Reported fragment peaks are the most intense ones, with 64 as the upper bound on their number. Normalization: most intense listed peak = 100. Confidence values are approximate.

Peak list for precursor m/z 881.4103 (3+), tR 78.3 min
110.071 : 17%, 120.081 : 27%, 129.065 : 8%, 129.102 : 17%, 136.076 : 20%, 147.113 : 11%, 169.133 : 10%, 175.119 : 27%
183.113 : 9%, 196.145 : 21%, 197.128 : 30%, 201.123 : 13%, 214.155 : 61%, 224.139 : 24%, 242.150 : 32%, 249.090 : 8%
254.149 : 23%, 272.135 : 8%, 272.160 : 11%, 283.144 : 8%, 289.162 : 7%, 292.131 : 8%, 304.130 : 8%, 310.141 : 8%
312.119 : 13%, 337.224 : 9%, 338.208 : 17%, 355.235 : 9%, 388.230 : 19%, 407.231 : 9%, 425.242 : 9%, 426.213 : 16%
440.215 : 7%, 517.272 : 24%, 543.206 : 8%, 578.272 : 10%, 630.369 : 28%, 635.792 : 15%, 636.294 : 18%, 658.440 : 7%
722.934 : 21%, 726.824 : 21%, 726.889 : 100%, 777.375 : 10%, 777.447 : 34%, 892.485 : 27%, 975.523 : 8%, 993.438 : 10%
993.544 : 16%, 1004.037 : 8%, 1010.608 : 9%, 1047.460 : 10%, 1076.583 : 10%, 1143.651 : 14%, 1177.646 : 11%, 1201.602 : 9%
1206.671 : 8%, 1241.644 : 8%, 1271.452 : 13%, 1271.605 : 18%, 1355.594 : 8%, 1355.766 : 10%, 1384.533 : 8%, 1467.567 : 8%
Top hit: QLLSAC(cam)SHFEDITM(ox)TDFLEVNR
Match confidence: strong
Theoretical neutral mass: 2641.2152 Da | Cleavages seen: 6 of 21 | Protein: Phenylethanolamine N-methyltransferase (PNMT, P11086) | Location: 86-107 | Species: Homo sapiens
Ions assigned: 175.119: y1; 289.162: y2; 388.230: y3; 517.272: y4; 242.150: b2; 355.235: b3; 272.135: y2-NH3; 224.139: b2-H2O; 337.224: b3-H2O; 338.208: b3-NH3; 425.242: b4-NH3; 440.215: b8-H2O(2+); 578.272: b10-H2O(2+); 214.155: a2; 254.149: int LSA-H2O; 272.160: int LSA; 110.071: imm H; 120.081: imm F

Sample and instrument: Sample organism: Homo sapiens. Sample conditions: clinical group: histologically normal; time: adult; material: adrenal gland; extract: SDS-PAGE gel protein fractionation; method: gel fractionation, LTQ Orbitrap Elite; fraction: 18. Fragmentation: HCD.